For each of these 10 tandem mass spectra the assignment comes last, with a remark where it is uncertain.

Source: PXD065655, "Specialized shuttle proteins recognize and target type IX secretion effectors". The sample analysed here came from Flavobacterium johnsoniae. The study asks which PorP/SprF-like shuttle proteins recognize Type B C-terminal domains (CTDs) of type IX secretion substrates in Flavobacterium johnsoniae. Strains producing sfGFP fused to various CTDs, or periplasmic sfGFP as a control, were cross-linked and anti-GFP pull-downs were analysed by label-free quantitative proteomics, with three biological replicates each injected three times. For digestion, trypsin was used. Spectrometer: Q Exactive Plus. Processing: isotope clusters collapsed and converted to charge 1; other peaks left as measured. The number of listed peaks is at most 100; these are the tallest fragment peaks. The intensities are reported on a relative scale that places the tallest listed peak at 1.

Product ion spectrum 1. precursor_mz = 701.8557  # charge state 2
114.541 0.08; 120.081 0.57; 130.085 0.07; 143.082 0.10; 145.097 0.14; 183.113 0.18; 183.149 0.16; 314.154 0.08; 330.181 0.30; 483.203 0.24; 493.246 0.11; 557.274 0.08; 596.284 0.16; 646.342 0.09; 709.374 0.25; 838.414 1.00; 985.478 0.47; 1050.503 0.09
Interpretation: DHMVLLEFVTAAG (very likely)
Explained intensity: 69% | Order not fixed by the main ion series: D1-V4, V9-G13
Fragment matches:
- 120.081: immonium F
- 143.082: internal AA
- 483.203: b4
- 493.246: b8++
- 596.284: b5
- 709.374: b6
- 838.414: b7
- 985.478: b8

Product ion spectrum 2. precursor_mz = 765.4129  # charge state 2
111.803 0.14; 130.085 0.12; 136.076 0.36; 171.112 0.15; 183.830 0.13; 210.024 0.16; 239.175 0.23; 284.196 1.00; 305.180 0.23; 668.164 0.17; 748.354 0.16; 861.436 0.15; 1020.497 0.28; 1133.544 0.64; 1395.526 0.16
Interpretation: GLLINSAIADTQAN(+0.98)K (likely); or GLLINSAIADTQ(+0.98)ANK (long shot)
Fragment matches, assuming the first:
- 130.085: y1-NH3
- 171.112: b2
- 284.196: b3
- 748.354: y7
- 861.436: y8
- 1133.544: y11

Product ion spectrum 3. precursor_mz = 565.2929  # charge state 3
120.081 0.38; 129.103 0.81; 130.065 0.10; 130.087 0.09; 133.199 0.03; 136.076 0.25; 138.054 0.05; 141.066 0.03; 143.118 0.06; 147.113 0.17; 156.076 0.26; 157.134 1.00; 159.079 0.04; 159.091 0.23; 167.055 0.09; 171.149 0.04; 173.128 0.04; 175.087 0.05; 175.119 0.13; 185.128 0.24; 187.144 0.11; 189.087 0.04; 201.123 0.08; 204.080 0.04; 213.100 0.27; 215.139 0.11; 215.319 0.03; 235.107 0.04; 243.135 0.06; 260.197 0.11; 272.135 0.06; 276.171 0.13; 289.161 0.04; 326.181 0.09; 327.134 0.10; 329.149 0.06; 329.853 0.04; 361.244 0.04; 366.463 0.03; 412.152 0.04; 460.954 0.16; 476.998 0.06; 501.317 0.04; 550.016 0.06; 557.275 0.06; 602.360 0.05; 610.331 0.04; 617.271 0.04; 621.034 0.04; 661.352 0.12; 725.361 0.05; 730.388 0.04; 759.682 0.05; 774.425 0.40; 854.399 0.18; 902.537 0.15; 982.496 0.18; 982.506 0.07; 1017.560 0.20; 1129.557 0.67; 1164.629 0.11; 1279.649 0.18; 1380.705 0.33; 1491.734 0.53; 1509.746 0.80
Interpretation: AIETDFDKINE(+57.02)TLK (likely)
Fragment matches:
- 120.081: immonium F
- 129.103: y1-H2O
- 130.087: y1-NH3
- 147.113: y1
- 157.134: a2
- 185.128: b2
- 187.144: internal TL-CO
- 215.139: internal TL
- 243.135: internal IE
- 260.197: y2
- 361.244: y3
- 661.352: y5
- 902.537: y7
- 1017.560: y8
- 1129.557: b10-H2O
- 1164.629: y9
- 1279.649: y10
- 1380.705: y11
- 1491.734: y12-H2O
- 1509.746: y12

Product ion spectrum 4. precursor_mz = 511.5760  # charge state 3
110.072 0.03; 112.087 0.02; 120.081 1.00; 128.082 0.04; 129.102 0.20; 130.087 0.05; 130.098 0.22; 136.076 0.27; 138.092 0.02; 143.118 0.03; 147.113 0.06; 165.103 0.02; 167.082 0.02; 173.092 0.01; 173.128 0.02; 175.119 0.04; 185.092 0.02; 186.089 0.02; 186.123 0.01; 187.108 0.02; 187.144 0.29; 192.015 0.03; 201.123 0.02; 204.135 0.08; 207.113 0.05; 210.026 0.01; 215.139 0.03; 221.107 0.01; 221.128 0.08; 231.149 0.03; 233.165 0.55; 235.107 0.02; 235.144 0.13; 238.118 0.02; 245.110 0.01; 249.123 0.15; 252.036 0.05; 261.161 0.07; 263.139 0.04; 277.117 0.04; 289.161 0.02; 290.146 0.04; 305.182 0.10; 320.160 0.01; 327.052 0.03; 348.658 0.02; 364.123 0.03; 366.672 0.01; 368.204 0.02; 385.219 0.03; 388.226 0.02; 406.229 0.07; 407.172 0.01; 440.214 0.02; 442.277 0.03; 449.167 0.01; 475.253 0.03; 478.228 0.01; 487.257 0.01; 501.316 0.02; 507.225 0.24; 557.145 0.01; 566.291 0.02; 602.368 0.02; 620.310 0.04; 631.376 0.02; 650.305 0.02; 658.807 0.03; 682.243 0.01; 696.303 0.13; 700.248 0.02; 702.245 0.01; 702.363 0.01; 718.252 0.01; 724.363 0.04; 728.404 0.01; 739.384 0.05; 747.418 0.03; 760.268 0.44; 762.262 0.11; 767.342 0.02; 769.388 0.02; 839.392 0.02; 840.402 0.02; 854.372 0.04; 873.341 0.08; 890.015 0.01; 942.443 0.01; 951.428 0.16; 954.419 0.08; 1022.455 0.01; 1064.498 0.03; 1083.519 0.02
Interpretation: YVTFAPSAPGHDS(+27.99)R (likely)
Fragment matches:
- 110.072: immonium H
- 112.087: immonium R-NH3
- 120.081: immonium F
- 136.076: immonium Y
- 175.119: y1
- 235.144: a2
- 263.139: b2
- 290.146: y2
- 320.160: internal TFA
- 348.658: y6++
- 696.303: y6
- 767.342: y7
- 854.372: y8
- 951.428: y9
- 1022.455: y10

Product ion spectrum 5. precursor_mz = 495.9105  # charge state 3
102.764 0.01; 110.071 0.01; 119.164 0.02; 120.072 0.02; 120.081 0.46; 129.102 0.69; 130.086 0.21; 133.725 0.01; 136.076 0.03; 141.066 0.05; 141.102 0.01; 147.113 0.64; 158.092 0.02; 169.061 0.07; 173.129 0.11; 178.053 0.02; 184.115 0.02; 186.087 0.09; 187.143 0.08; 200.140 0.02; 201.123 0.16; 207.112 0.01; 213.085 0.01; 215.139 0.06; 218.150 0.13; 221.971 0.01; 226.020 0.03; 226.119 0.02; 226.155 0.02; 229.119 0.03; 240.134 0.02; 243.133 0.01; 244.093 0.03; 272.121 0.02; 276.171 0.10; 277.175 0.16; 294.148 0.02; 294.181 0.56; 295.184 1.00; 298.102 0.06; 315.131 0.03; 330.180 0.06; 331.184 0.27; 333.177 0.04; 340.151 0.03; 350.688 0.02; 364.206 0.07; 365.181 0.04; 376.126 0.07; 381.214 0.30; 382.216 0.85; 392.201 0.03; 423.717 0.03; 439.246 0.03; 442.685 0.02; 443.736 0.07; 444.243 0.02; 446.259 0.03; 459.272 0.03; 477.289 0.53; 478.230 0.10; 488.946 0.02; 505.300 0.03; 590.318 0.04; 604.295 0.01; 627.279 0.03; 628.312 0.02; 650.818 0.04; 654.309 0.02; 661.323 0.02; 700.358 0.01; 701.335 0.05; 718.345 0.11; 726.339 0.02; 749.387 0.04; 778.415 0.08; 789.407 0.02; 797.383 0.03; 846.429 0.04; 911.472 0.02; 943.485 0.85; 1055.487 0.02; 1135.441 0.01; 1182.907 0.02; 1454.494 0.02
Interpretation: ANELDPKND(+57.02)DVAK (toss-up); or ANELDPKNDD(+57.02)VAK (long shot)
Fragment matches, assuming the first:
- 129.102: y1-H2O
- 130.086: y1-NH3
- 147.113: y1
- 158.092: a2
- 169.061: b2-NH3
- 186.087: b2
- 200.140: y2-H2O
- 201.123: y2-NH3
- 218.150: y2
- 298.102: b3-NH3
- 315.131: b3
- 423.717: y7++
- 604.295: y5
- 650.818: y11++
- 718.345: y6
- 726.339: internal PKND(+57.02)DV
- 846.429: y7
- 943.485: y8

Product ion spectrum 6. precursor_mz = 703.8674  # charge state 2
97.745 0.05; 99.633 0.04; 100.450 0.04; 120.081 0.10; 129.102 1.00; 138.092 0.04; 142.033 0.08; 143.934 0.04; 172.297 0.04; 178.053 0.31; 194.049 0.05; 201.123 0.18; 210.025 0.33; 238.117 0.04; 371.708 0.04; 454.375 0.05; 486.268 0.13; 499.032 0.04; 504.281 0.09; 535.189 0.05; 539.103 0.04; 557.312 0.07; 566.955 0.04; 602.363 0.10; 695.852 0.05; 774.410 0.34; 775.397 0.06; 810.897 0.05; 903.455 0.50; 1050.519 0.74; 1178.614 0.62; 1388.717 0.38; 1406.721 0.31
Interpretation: EVKFEGDTLVNR (very likely)
Explained intensity: 51% | Order not fixed by the main ion series: E1-V2, G6-D7, T8-R12
Fragment matches:
- 120.081: immonium F
- 201.123: a2
- 486.268: b4-H2O
- 504.281: b4
- 602.363: y5
- 774.410: y7
- 903.455: y8
- 1050.519: y9
- 1178.614: y10
- 1406.721: precursor

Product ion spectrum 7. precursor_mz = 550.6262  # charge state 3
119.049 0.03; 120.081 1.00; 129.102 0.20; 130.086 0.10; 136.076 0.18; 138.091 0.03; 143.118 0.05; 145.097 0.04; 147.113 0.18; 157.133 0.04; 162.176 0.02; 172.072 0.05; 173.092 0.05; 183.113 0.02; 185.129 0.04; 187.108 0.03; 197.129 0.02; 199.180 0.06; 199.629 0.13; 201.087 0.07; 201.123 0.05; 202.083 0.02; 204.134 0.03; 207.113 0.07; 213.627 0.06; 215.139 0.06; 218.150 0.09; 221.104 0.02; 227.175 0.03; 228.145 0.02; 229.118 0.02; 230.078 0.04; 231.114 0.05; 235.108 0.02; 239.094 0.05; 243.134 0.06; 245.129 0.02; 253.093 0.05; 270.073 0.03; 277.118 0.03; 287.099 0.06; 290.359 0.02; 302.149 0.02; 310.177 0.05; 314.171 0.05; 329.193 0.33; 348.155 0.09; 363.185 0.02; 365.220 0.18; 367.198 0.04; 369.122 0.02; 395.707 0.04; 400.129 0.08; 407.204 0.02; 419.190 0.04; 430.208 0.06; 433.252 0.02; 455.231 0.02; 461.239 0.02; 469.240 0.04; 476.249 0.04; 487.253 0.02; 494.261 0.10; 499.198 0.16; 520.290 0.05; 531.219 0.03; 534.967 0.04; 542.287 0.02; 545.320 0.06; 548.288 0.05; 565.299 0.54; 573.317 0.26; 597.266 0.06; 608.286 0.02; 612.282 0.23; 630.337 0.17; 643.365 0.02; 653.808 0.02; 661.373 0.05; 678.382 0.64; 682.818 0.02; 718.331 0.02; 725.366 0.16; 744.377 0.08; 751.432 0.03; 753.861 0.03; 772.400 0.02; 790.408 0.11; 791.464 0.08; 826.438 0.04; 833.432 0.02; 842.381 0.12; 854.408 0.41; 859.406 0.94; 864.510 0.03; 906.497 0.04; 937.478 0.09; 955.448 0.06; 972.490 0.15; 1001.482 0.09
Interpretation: RATPFGNDLLAEFAK (near certain)
Explained intensity: 66% | Order not fixed by the main ion series: R1-A2
Fragment matches:
- 120.081: immonium F
- 129.102: y1-H2O
- 130.086: y1-NH3
- 145.097: internal AT-CO
- 147.113: y1
- 157.133: internal LA-CO
- 172.072: internal GN
- 173.092: internal AT
- 183.113: y3++
- 185.129: internal LA
- 199.180: internal LL-CO
- 201.087: internal AE
- 201.123: y2-NH3
- 202.083: internal ND-CO
- 213.627: b4++
- 218.150: y2
- 227.175: internal LL
- 228.145: b2
- 229.118: internal DL
- 230.078: internal ND
- 245.129: internal PF
- 277.118: internal EF
- 287.099: internal GND
- 302.149: internal PFG
- 314.171: internal LAE
- 329.193: b3
- 348.155: internal AEF
- 365.220: y3
- 419.190: internal AEFA
- 430.208: b8++
- 461.239: internal LAEF
- 476.249: y4-H2O
- 494.261: y4
- 531.219: internal PFGND
- 545.320: a5
- 565.299: y5
- 573.317: b5
- 630.337: b6
- 678.382: y6
- 744.377: b7
- 791.464: y7
- 842.381: b8-NH3
- 859.406: b8
- 906.497: y8
- 972.490: b9

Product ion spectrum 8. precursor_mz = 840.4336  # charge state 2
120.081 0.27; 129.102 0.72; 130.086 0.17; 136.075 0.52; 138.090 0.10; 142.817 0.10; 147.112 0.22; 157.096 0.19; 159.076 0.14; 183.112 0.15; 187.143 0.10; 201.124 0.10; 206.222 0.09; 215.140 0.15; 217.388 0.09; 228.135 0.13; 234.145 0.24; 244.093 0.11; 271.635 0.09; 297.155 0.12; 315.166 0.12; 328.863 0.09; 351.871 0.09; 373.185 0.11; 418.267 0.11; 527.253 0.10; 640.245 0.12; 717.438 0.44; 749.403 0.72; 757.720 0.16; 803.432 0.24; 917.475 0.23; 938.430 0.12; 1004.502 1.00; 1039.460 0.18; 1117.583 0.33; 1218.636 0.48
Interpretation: GVASFTLSNAD(+57.02)AAALSK (likely)
Fragment matches:
- 120.081: immonium F
- 129.102: a2
- 130.086: y1-NH3
- 147.112: y1
- 157.096: b2
- 159.076: internal AS
- 183.112: internal LS-H2O
- 187.143: internal TL-CO
- 201.124: internal LS
- 215.140: internal TL
- 228.135: b3
- 234.145: y2
- 244.093: internal AD(+57.02)
- 297.155: b4-H2O
- 315.166: b4
- 418.267: y4
- 803.432: y8
- 917.475: y9
- 1004.502: y10
- 1117.583: y11
- 1218.636: y12

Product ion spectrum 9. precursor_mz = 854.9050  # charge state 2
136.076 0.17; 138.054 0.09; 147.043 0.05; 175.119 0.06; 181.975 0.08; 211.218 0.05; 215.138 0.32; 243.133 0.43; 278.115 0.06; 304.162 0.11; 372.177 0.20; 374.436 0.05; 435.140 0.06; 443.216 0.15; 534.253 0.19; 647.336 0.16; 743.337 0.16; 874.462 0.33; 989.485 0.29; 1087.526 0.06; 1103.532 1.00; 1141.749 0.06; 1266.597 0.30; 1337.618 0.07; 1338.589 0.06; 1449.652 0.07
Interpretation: LEEAYNN(+0.98)NIITEER (very likely)
Explained intensity: 84% | Order not fixed by the main ion series: L1-E2, N8-I9, T11-E12
Fragment matches:
- 136.076: immonium Y
- 175.119: y1
- 215.138: a2
- 243.133: b2
- 278.115: internal YN
- 304.162: y2
- 372.177: b3
- 443.216: b4
- 534.253: y4
- 647.336: y5
- 874.462: y7
- 989.485: y8
- 1103.532: y9
- 1266.597: y10
- 1337.618: y11
- 1449.652: y12-NH3

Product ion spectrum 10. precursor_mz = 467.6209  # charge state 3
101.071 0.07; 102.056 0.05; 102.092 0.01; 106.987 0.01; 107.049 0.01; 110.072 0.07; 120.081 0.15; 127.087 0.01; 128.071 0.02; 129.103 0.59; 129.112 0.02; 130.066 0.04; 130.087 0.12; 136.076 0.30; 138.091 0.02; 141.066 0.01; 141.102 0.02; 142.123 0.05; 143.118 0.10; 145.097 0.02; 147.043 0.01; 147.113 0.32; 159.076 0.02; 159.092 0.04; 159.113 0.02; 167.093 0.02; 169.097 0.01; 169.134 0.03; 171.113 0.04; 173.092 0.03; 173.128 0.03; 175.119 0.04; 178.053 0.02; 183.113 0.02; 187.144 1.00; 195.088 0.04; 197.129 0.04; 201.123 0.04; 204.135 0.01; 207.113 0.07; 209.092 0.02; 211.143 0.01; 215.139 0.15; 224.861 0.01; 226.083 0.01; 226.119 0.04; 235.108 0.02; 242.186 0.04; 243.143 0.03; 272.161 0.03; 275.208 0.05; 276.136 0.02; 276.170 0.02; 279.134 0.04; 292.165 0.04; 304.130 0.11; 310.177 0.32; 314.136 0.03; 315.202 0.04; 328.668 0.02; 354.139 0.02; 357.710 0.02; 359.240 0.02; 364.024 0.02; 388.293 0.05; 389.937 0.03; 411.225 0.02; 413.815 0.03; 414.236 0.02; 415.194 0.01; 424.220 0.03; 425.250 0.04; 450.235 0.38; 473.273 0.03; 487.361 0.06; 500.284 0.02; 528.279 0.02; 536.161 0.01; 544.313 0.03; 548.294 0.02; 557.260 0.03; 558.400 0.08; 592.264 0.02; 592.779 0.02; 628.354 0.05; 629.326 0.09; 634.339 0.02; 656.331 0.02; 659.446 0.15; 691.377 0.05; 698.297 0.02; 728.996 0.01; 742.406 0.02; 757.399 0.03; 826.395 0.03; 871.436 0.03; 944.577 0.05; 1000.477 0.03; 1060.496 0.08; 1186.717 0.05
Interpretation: TINKN(+0.98)GITAVLKK (very likely)
Explained intensity: 45% | Order not fixed by the main ion series: T1-I2, N3-K4, N5-G6
Fragment matches:
- 129.103: y1-H2O
- 130.087: y1-NH3
- 147.113: y1
- 187.144: a2
- 197.129: b2-H2O
- 215.139: b2
- 272.161: internal GIT
- 275.208: y2
- 388.293: y3
- 414.236: internal KN(+0.98)GI
- 415.194: internal NKN(+0.98)G
- 487.361: y4
- 558.400: y5
- 629.326: b6
- 659.446: y6
- 742.406: b7
- 944.577: y9
- 1186.717: y11